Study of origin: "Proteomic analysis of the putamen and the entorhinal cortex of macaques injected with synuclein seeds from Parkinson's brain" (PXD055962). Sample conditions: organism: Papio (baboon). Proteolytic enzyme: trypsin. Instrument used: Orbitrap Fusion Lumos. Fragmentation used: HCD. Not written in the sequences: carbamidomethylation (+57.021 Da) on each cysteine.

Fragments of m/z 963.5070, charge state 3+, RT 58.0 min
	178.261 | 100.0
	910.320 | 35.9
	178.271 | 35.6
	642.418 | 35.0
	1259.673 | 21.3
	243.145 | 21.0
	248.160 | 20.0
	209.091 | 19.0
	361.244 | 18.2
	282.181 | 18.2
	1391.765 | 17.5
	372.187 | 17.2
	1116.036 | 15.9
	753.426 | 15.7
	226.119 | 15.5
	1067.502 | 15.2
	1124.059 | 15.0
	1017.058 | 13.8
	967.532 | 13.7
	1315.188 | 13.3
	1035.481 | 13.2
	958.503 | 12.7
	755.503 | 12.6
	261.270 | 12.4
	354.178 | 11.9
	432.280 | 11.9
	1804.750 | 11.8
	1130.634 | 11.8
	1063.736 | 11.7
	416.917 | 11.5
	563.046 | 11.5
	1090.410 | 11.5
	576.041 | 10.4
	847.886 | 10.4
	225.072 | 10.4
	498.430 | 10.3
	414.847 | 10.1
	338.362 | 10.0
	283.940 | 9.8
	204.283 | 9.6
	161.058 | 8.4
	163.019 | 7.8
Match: NKEEENLVSNNILHNQQELPIALTK, probability 90%
Modifications: none | Calculated monoisotopic mass: 2887.5039 Da | Share of listed intensity explained: 35% | Bond coverage: 8 of 24 | Protein: Reticulon (RTN4, A0A096N0R3) | Position in protein: 329-353
Ion assignments:
226.119 → b2-NH3
243.145 → b2
248.160 → y2
282.181 → internal-PIA
354.178 → b3-H2O
361.244 → y3
372.187 → b3
432.280 → y4
642.418 → y6
755.503 → y7
958.503 → y17-NH3++
1067.502 → b18++
1124.059 → b19++
1315.188 → y23-NH3++
1391.765 → y12